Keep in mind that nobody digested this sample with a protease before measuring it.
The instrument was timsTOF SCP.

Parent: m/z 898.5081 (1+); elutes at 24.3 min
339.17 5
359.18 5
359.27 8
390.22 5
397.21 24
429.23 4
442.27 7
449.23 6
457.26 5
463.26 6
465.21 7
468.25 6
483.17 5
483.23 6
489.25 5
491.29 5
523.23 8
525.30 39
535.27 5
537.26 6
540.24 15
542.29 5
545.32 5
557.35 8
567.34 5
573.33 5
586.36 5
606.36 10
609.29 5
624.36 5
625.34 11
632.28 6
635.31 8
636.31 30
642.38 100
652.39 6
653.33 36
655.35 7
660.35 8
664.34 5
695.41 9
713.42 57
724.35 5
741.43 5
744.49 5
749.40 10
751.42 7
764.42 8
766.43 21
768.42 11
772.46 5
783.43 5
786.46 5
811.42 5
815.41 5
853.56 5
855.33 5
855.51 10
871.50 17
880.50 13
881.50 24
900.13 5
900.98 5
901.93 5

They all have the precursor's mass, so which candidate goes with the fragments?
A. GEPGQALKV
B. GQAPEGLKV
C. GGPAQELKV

The answer is B, GQAPEGLKV.

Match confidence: 0.99
What each peak is: {"y3": 359.27, "internal PEGL": 397.21, "b5-H2O": 465.21, "b5": 483.23, "b6-NH3": 523.23, "internal PEGLK": 525.30, "b6": 540.24, "y5": 545.32, "y6-H2O": 624.36, "y6-NH3": 625.34, "b7-H2O": 635.31, "b7-NH3": 636.31, "y6": 642.38, "b7": 653.33, "y7-H2O": 695.41, "y7": 713.42, "b8-NH3": 764.42, "prec-H2O": 880.50, "prec-NH3": 881.50}